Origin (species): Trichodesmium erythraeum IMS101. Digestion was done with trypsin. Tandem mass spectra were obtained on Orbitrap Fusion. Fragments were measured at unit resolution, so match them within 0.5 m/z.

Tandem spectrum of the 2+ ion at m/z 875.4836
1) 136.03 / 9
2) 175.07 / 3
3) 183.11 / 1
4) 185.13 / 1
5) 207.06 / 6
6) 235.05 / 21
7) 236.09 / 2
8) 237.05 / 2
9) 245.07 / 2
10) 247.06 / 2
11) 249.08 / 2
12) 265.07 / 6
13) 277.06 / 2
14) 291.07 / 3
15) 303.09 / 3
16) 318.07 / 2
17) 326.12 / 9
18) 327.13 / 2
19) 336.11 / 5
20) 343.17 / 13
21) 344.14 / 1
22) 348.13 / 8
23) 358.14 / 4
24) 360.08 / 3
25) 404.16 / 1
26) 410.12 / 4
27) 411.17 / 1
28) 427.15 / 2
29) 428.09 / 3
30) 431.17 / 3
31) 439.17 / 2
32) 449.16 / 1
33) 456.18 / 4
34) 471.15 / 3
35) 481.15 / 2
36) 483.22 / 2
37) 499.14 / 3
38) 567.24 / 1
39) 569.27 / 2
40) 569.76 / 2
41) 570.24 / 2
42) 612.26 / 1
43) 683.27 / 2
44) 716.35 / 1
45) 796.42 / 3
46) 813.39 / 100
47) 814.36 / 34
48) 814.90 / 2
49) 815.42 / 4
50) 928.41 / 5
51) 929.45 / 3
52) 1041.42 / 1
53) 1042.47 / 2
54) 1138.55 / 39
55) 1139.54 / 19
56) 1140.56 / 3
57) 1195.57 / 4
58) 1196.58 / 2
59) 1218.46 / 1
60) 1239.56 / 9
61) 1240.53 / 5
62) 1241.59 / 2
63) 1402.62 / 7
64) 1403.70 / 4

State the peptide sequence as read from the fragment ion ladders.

The precursor has m/z 875.4836 and charge 2+, which gives a neutral mass of 1748.953 Da.

We read the y series from the C-terminus, starting from water plus a proton (19.018):
y1 175.07: +156.05 = R
y3 343.17: +168.10 = a gap, perhaps A + P
y4 456.18: +113.01 = L/I
y5 569.27: +113.09 = L/I
y6 716.35: +147.08 = F
y7 813.39: +97.04 = P
y8 928.41: +115.02 = D
y10 1138.55: +210.14 = a gap, perhaps L/I + P
y11 1239.56: +101.01 = T
y12 1402.62: +163.06 = Y
What remains between the final y ion and the whole peptide (MH+)? 347.34 = an unread stretch

b ions read from the N-terminal end; the starting point is a proton (1.007):
b2 235.05: +234.04 = a gap, perhaps A + Y, or F + S, or H + P, or M(+15.99) + S
b3 348.13: +113.08 = L/I

What the steps support is [234.04 Da]LYT[210.14 Da]DPFLL[168.10 Da]R; they leave the rest open. Leu and Ile weigh the same, so both are written L.

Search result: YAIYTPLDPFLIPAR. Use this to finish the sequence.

- YA: calculated 234.100, observed 234.04
- PL: calculated 210.137, observed 210.14
- PA: calculated 168.090, observed 168.10
Its calculated mass is 1748.950 Da, and the precursor gives 1748.953.

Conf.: 99%
Peak assignments:
y7 813.39
y10 1138.55
y7 iso1 814.36
b2 235.05
y10 iso1 1139.54
y3 343.17
y3-NH3 326.12
y11 1239.56
b3 348.13
y12 1402.62
a2 207.06
y11 iso1 1240.53
y8 928.41
y12 iso1 1403.70
y4 456.18
y7-NH3 796.42
y1 175.07
y8 iso1 929.45
y5 569.27
y4-NH3 439.17
y6 716.35